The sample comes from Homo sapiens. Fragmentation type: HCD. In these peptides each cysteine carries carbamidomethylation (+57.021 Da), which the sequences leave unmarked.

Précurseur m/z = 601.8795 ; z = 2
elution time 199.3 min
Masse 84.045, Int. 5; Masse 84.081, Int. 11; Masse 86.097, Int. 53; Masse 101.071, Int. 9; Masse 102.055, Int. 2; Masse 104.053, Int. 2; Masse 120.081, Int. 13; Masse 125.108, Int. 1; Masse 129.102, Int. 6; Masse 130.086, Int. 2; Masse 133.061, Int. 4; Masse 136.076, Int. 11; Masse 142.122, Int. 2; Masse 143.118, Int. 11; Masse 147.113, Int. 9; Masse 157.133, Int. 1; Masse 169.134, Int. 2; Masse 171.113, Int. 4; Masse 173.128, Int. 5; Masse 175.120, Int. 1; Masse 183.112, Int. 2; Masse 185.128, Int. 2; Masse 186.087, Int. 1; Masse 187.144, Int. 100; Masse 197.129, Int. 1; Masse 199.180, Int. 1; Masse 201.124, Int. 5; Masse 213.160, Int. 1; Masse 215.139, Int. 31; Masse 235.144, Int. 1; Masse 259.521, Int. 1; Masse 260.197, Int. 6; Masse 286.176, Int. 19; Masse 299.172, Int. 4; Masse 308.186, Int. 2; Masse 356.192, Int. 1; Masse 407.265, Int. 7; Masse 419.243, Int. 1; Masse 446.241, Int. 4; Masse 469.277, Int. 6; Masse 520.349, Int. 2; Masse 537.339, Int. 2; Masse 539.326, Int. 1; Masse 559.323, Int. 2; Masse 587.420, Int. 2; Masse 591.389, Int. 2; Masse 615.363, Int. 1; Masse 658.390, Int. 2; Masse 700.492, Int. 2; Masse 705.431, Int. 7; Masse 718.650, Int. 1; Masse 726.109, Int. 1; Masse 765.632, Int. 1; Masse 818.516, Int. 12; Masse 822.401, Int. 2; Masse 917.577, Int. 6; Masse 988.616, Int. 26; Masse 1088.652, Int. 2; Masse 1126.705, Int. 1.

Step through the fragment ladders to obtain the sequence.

The 2+ precursor at m/z 601.8795 corresponds to a neutral mass of 1201.744 Da.

y ladder as read from the C-terminus, with water plus a proton (19.018) as the base:
y1 147.113: +128.095 = K
y2 260.197: +113.084 = L/I
y3 407.265: +147.068 = F
y4 520.349: +113.084 = L/I
y5 591.389: +71.040 = A
y6 705.431: +114.042 = N
y7 818.516: +113.085 = L/I
y8 917.577: +99.061 = V
y9 988.616: +71.039 = A
Interval from the last y ion to the full peptide (MH+): 214.14 = tentatively L/I + T, order unknown

In the b series, reading runs from the N-terminus and begins at a proton (1.007):
b2 215.139: +214.132 = tentatively L/I + T, order unknown
b3 286.176: +71.037 = A

These singly charged ions give only part of the sequence: {214.132}AVLNALFLK. L stands for leucine or isoleucine, which have the same mass.

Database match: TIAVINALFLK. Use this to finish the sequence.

- TI: calculated 214.132, observed 214.132
Peptide mass: 1201.743 Da (calculated).

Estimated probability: 99%
Fragment ions: 147.113 is y1; 260.197 is y2; 407.265 is y3; 520.349 is y4; 591.389 is y5; 705.431 is y6; 818.516 is y7; 917.577 is y8; 988.616 is y9; 215.139 is b2; 286.176 is b3; 129.102 is y1-18; 130.086 is y1-17; 197.129 is b2-18; 187.144 is a2; 143.118 is AV-28 internal; 157.133 is IA-28 internal; 171.113 is AV internal; 185.128 is IA internal; 186.087 is NA internal; 213.160 is VI internal; 299.172 is INA internal; 446.241 is NALF internal; 84.081 is Imm-K-17; 86.097 is Imm-L/I; 120.081 is Imm-F